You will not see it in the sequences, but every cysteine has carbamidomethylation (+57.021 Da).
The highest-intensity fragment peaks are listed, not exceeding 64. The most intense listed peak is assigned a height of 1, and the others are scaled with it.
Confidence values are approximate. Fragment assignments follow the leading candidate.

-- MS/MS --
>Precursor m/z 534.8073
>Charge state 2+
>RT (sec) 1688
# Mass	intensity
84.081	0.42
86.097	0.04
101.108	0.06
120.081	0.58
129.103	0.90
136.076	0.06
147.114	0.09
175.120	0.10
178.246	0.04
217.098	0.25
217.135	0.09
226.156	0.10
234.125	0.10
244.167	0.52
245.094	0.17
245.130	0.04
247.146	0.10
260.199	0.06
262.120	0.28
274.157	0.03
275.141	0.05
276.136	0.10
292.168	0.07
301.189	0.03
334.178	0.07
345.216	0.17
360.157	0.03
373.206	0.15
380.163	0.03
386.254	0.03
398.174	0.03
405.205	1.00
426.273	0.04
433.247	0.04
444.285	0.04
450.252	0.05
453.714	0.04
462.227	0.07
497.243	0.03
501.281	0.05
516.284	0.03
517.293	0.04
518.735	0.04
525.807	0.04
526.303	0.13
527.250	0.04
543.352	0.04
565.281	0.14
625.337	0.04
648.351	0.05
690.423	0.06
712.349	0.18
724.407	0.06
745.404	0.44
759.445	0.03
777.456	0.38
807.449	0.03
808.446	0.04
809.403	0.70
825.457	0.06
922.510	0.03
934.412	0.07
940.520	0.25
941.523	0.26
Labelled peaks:
y1+	147.11
y2+	244.17
y3+	345.22
y4+	444.29
y5+	543.35
y6+	690.42
y7+	777.46
y8+	940.52
b2+	292.17
b5+	625.34
b6+	724.41
b7+	825.46
b8+	922.51
y1-H2O+	129.10
y2-H2O+	226.16
y4-H2O+	426.27
y7-H2O+	759.45
b2-H2O+	274.16
b2-NH3+	275.14
b7-H2O+	807.45
a1+	101.11
prec-H2O++	525.81
prec-NH3++	526.30
int SFV	334.18
int YSF-H2O	380.16
int YSF	398.17
int SFVV	433.25
int YSFV	497.24
Imm-K-NH3	84.08
Imm-F	120.08
Imm-Y	136.08
y8+ 13C	941.52
Candidates, best first:
1) KYSFVVTPK (prob. 99%)
Molecular formula: C52H81N11O13; Precursor error: -1.4 ppm; Intensity explained: 51%; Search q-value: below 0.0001
Probably mixed in: FNPFDM(ox)KR (2+), giving y1+ 175.12, b2+ 262.12, y3+ 450.25, y4+ 565.28, y5+ 712.35, y6+ 809.40

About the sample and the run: organism=Prevotella intermedia ATCC 25611 = DSM 20706. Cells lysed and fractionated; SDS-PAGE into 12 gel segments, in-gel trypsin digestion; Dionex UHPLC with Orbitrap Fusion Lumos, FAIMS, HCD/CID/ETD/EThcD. Sample details: strain: ATCC 25611. The proteins had been digested by trypsin. The data come from Orbitrap Fusion Lumos.